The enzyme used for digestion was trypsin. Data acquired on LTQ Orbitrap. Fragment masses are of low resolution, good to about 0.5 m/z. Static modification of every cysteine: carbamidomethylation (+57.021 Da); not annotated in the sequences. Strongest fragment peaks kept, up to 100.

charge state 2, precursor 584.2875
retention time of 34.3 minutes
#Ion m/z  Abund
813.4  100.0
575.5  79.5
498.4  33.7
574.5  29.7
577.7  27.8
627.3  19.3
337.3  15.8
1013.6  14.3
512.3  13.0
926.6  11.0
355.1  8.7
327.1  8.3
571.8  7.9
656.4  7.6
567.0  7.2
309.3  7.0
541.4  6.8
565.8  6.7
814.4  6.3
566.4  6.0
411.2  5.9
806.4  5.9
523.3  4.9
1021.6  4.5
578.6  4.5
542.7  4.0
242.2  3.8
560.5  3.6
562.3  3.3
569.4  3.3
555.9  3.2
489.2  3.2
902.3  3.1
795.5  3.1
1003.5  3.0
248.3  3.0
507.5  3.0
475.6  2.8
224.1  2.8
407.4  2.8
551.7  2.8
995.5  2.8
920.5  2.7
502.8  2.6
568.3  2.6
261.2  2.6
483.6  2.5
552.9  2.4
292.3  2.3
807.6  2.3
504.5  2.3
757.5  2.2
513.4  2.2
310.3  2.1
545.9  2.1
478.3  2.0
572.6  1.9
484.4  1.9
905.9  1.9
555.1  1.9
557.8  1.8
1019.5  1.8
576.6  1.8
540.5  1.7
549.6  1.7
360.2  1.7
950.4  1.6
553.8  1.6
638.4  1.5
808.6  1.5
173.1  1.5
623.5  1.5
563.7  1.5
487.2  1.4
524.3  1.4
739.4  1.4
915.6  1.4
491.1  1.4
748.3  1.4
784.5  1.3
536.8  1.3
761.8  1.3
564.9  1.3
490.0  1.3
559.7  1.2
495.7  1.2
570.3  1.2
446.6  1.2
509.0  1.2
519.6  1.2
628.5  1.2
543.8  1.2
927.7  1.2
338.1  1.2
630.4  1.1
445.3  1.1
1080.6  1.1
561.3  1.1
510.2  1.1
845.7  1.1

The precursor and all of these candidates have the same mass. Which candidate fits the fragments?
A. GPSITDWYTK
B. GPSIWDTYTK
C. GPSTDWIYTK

Final answer: B, GPSIWDTYTK. The b and y ion matches total 13 for A, 17 for B and 11 for C.

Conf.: 99%
Assigned peaks:
* 248.3 = y2
* 411.2 = y3
* 512.3 = y4
* 627.3 = y5
* 813.4 = y6
* 407.4 = y6++
* 926.6 = y7
* 1013.6 = y8
* 555.9 = y9++
* 242.2 = b3
* 355.1 = b4
* 541.4 = b5
* 656.4 = b6
* 757.5 = b7
* 920.5 = b8
* 1021.6 = b9
* 795.5 = y6-H2O
* 995.5 = y8-H2O
* 498.4 = y8-H2O++
* 224.1 = b3-H2O
* 337.3 = b4-H2O
* 523.3 = b5-H2O
* 1003.5 = b9-H2O
* 575.5 = precursor-H2O++
* 524.3 = b5-H2O isotope
* 628.5 = y5 isotope
* 814.4 = y6 isotope
* 927.7 = y7 isotope